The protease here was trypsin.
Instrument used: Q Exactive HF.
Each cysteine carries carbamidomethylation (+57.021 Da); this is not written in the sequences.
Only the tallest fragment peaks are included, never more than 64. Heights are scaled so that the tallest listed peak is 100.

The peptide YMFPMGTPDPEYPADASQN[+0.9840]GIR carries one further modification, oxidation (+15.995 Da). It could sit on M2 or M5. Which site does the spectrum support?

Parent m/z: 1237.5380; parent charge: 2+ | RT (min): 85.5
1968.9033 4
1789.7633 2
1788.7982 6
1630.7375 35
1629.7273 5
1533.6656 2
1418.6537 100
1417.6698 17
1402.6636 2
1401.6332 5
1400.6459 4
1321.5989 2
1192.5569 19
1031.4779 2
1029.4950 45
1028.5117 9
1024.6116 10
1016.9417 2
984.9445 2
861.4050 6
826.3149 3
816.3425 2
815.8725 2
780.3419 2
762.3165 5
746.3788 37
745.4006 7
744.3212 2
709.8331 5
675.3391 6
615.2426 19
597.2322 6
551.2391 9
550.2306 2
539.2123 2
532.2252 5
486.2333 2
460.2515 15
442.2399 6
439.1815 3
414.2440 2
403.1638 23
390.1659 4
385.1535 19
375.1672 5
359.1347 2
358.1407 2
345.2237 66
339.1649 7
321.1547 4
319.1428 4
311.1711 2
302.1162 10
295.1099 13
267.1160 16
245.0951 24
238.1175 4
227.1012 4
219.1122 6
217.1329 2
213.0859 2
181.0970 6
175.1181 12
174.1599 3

Fits M5, not M2: b2 at 295.1099 and y19²⁺ at 1016.9417. The site is M5, and the peptide is written YMFPM[+15.9949]GTPDPEYPADASQN[+0.9840]GIR.

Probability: 0.95
Peak assignments:
175.12,y1
213.09,int(PD)
227.10,int(PE)
245.10,int(PM[+15.9949])
267.12,a2
295.11,b2
302.12,int(PM[+15.9949]G)
345.22,y3
390.17,int(PEY)
403.16,int(PM[+15.9949]GT)
439.18,int(PDPE)
442.24,y4-H2O
460.25,y4
615.24,int(PM[+15.9949]GTPD)
675.34,y6
709.83,y13²⁺
746.38,y7
780.34,b7-CH4SO
815.87,y15²⁺
826.31,b7-H2O
861.41,y8
984.94,y19-CH4SO²⁺
1016.94,y19²⁺
1029.50,y10
1192.56,y11
1321.60,y12
1400.65,y13-H2O
1401.63,y13-NH3
1418.65,y13
1533.67,y14
1630.74,y15
1788.80,y17